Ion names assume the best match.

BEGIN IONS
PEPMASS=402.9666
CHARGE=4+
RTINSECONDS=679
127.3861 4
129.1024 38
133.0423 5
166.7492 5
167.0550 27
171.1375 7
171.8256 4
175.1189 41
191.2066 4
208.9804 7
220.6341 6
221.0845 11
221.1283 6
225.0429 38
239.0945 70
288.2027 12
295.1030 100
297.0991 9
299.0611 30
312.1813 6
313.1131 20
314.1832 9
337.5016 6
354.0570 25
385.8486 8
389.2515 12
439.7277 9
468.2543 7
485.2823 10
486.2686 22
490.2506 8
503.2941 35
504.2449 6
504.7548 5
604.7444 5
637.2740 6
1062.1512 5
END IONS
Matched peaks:
mz,ion
175.1189,y1
288.2027,y2
389.2515,y3
503.2941,y4
439.7277,b7^2
504.2449,b8^2
485.2823,y4-H2O
486.2686,y4-NH3
Best candidate: LKQNHEQEVNTLR (high)
Modified residues: none
Chemical formula: C67H113N23O23
Monoisotopic mass: 1607.8380 Da
Mass error: -0.4 ppm
Share of listed intensity explained: 23%
Bond coverage: 6 of 12
Observed mass: 1607.837 Da
Termini: one end was not made by the enzyme
Order taken from the database: L1-Q7

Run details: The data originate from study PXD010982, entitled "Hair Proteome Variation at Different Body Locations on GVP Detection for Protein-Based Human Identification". Source species: Homo sapiens. The sample: material: hair. Digestion enzyme: trypsin. Acquisition: HCD on Q Exactive.